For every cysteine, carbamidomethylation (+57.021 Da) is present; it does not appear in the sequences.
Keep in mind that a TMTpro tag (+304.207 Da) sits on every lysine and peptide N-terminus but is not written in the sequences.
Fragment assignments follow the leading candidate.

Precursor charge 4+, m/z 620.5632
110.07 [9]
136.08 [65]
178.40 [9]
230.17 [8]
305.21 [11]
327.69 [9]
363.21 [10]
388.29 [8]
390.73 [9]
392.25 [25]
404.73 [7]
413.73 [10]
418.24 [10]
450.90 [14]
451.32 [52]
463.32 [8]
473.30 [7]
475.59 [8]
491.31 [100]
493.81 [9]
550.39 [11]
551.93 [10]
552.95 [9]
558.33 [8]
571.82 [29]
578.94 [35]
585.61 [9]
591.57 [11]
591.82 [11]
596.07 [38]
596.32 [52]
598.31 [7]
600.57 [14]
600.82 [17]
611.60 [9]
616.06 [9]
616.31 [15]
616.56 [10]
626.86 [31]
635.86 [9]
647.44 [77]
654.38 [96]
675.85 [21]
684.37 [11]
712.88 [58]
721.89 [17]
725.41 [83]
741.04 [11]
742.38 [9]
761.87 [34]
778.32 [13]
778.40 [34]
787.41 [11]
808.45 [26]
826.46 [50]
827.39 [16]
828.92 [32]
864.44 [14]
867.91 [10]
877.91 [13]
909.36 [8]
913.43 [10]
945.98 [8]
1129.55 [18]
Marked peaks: y1 +K at 451.32, y2 +V at 550.39, y3 +P at 647.44, y8(2+) at 675.85, y8(3+) at 450.90, y10(2+) +GD at 761.87, y11(2+) +M at 827.39, y11(3+) at 551.93, y12(2+) +T at 877.91, y12(3+) at 585.61, y13(2+) +A at 913.43, b1 +S at 392.25, b2 +V at 491.31, b3 +Y at 654.38, b4 +A at 725.41, b5 +T at 826.46, b8 +MGD at 1129.55, b13(3+) at 611.60, y6-98(2+) at 493.81, y7-98(2+) at 558.33, y7-18(2+) at 598.31, y8-98(2+) at 626.86, y9-98(2+) at 684.37, y10-98(2+) at 712.88, y11-98(2+) at 778.40, y12-98(2+) at 828.92, y13-98(2+) at 864.44, y14-98(2+) at 945.98, b2-18 at 473.30, b5-18 at 808.45, b13-98(2+) at 867.91, a2 at 463.32, p-98(4+) at 596.07, p-18(4+) at 616.06, p-17(4+) at 616.31, H immonium at 110.07, Y immonium at 136.08, tag ion at 305.21, p-98(4+) iso1 at 596.32, p-17(4+) iso1 at 616.56
Putative peptide: SVYATMGDHENRS(ph)PVK (almost certain)
Mods: phosphorylation on S13 | Formula: C91[13C]14H170N25[15N]4O35PS | Calculated mass: 2478.2224 Da | Error: +0.5 ppm | Matched intensity: 79% | From protein: Msx2-interacting protein (SPEN, Q96T58) | Location: 1906-1921 | Protein's organism: Homo sapiens | Order not shown by the fragments: G7-D8, H9-S13

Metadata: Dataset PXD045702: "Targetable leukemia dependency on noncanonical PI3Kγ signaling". Sample source (organism): Homo sapiens. Recorded for this sample: extract: phosphopeptide enrichment (Fe-NTA). The peptides come from proteins digested with trypsin. Spectra were recorded on Orbitrap Fusion Lumos using HCD fragmentation.